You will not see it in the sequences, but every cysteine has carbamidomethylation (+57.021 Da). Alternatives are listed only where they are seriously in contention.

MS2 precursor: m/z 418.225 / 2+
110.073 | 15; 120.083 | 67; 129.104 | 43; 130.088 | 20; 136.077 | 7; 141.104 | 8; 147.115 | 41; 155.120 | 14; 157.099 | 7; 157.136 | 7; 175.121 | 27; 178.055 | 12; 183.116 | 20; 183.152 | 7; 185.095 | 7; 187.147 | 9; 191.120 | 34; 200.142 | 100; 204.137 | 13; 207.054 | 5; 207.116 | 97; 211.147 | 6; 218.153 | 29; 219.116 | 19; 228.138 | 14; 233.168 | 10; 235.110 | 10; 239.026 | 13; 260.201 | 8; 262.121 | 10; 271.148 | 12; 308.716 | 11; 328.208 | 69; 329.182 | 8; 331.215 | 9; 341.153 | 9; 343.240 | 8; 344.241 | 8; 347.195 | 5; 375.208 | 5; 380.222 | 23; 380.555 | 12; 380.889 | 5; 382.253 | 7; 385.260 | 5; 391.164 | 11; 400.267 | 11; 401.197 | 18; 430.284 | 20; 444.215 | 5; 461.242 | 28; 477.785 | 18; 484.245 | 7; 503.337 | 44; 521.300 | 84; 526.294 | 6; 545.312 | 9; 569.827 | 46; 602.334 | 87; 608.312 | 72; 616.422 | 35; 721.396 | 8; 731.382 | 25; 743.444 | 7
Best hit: NLFNEAK
Posterior probability: 0.99
Mods: none; Matched intensity: 32%; Bonds covered: 6 of 6; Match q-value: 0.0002; Taxon: Carnobacterium maltaromaticum; Observed mass: 834.435 Da; Residues the ladder does not order: none
What each peak is: 120.08 [F immonium], 129.10 [y1-H2O], 130.09 [y1-NH3], 147.12 [y1], 200.14 [a2], 218.15 [y2], 228.14 [b2], 347.20 [y3], 375.21 [b3], 391.16 [int(FNE)], 444.22 [y4-NH3], 461.24 [y4], 608.31 [y5], 721.40 [y6]
Likely interfering peptide: SFGDVVGR, 2+, precursor 418.72. Ions: 175.12 [y1], 235.11 [b2], 331.22 [y3], 430.28 [y4], 545.31 [y5], 602.33 [y6]

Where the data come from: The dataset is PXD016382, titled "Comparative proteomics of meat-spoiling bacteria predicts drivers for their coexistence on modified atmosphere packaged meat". Proteins were subjected to digestion with trypsin. Instrument = Q Exactive HF-X; fragmentation = HCD.